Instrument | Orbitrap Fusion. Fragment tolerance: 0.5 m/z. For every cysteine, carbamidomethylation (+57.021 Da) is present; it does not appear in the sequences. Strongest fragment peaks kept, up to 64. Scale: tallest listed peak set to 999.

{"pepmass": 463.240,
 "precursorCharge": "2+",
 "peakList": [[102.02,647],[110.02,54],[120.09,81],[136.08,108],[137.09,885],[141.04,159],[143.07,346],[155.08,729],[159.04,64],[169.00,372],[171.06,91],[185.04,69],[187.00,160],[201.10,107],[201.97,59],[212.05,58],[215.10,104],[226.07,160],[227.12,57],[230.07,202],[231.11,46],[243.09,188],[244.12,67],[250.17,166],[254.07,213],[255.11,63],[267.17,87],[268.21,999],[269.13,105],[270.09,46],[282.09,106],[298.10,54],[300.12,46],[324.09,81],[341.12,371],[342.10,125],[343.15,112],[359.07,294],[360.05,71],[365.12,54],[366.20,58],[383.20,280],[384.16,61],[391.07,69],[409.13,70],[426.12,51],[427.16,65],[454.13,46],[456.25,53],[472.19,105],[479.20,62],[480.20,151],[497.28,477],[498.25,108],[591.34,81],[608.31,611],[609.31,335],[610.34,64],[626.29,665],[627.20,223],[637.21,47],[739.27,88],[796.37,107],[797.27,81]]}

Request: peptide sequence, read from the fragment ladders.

The precursor sits at m/z 463.240 with charge 2+, so the neutral mass is 924.465 Da.

In the y series, reading runs from the C-terminus and begins at water plus a proton (19.018):
y 155.08: +136.06 = an unassigned stretch
y 268.21: +113.13 = L/I
y 383.20: +114.99 = D
y 497.28: +114.08 = N
y 626.29: +129.01 = E
y 739.27: +112.98 = L/I
y 796.37: +57.10 = G
From the last y ion to the intact peptide (MH+): 129.10 = E

b series | from N-terminus | start H+ (1.007):
b 187.00: +185.99 = a gap (could be W, or A + D, or E + G, or S + V, in either order)
b 300.12: +113.12 = L/I

Combined: EGLENDL[gap 136.06]. These steps give only the mass of each gap. L is written for L/I.

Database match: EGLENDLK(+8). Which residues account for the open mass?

Gap 136.06 -> K(+8) (136.109)
Total: 924.464 Da calculated, 924.465 Da from the precursor.

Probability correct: 99%
Explained peaks:
102.02,a1
137.09,y1-H2O
155.08,y1
159.04,a2
169.00,b2-H2O
187.00,b2
250.17,y2-H2O
268.21,y2
282.09,b3-H2O
300.12,b3
365.12,y3-H2O
366.20,y3-NH3
383.20,y3
384.16,y3+i
479.20,y4-H2O
480.20,y4-NH3
497.28,y4
498.25,y4+i
626.29,y5
627.20,y5+i
739.27,y6
796.37,y7